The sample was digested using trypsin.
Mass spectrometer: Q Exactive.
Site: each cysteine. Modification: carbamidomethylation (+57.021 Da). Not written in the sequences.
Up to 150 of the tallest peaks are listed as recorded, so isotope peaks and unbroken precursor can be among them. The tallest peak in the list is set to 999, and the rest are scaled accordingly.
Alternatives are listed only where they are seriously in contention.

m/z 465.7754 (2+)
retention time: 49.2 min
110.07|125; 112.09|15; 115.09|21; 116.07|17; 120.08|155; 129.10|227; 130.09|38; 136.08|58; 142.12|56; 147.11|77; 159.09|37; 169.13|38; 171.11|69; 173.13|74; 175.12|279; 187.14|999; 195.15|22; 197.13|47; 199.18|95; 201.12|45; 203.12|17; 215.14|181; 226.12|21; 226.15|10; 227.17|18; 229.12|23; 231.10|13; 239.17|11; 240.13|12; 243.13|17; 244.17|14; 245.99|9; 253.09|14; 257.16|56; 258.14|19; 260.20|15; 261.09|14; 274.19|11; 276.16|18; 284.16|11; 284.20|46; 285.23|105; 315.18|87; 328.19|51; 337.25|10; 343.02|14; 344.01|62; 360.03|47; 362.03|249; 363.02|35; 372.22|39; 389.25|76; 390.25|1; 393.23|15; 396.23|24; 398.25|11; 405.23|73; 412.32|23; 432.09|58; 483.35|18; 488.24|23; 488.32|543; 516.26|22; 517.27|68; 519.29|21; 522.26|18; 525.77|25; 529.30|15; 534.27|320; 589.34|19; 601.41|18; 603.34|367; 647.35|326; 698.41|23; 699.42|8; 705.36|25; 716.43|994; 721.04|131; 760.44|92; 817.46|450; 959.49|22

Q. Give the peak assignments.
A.
175.12: y1 +R
274.19: y2 +V
405.23: y3 +M
534.27: y4 +E
647.35: y5 +I
760.44: y6 +L
817.46: y7 +G
171.11: b2 +LG
284.20: b3 +L
257.16: y2-NH3
516.26: y4-H2O
315.18: y5-H2O^2
112.09: R-NH3 immonium

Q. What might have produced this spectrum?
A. LGLIEMVR [confident, 99%]
Looks chimeric with: TIIDVLTR (2+, m/z 465.78): b2 215.14, y2 276.16, y3 389.25, y4 488.32, y5 603.34, y6 716.43